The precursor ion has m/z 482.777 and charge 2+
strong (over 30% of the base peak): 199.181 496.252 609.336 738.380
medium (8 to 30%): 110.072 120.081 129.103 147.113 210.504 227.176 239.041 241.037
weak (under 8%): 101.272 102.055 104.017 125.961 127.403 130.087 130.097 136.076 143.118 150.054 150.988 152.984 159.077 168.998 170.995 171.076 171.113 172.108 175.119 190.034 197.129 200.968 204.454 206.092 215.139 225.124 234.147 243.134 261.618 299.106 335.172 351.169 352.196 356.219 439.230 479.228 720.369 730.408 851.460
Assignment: LIEIGSYR[+14.0157] (confidence 0.85)
Theoretical neutral mass: 963.5389 Da
Explained intensity: 69%
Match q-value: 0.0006
Protein: Small ribosomal subunit protein uS13 (rpsM, P20282)
Residues: 80-87
Species: Bacillus subtilis
Measured neutral mass: 963.539 Da
Peak labels: 352.196 = y2 +YR[+14.0157], 439.230 = y3 +S, 496.252 = y4 +G, 609.336 = y5 +I, 738.380 = y6 +E, 851.460 = y7 +I, 227.176 = b2 +LI, 356.219 = b3 +E, 172.108 = y1-17, 335.172 = y2-17, 479.228 = y4-17, 720.369 = y6-18, 199.181 = a2, 143.118 = internal IG-28, 171.113 = internal IG, 215.139 = internal IE-28, 225.124 = internal IE-18, 243.134 = internal IE, 102.055 = immonium E, 136.076 = immonium Y

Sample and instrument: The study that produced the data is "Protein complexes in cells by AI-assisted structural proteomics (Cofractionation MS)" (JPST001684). Source organism: Bacillus subtilis subsp. subtilis str. 168. Conditions of this sample: strain: 168. Protein cleavage by trypsin. What were the spectra measured on? Q Exactive.